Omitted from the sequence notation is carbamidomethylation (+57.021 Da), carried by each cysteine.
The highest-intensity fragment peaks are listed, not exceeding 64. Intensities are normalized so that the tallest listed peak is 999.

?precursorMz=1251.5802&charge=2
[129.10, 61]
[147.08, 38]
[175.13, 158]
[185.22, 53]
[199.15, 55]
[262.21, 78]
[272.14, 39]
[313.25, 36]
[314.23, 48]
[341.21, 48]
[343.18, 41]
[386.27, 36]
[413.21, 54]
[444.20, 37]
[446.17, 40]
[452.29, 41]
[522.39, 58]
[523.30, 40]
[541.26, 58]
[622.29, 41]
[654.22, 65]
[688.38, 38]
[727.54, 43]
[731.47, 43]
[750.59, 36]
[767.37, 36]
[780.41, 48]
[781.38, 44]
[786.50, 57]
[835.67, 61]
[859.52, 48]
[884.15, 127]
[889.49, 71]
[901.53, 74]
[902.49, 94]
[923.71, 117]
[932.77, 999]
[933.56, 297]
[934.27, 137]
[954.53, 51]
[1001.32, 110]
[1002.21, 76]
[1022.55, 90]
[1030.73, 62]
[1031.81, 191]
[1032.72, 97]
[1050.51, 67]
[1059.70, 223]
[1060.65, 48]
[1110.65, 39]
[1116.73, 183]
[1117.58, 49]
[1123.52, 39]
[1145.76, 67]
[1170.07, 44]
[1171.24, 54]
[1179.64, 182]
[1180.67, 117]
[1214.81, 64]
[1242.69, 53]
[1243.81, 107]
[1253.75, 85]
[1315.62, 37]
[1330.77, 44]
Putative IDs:
  VDGDPSGVFVTDHFGAPGAETGVDR | 0.60
Identified fragments: 175.13: y1; 446.17: y4; 901.53: y9; 786.50: y8-H2O; 954.53: y10-H2O; 1242.69: precursor-H2O++

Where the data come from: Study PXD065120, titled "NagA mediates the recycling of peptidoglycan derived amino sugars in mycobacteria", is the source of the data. Material from Mycolicibacterium smegmatis was analysed. Conditions of this sample: material: whole cells; medium: Middlebrook 7H9; time: mid-exponential phase (OD600 0.8); genotype: wild type. Protein cleavage by trypsin. Instrument of acquisition: Orbitrap Fusion. The fragment scans are low resolution (about ±0.5 m/z).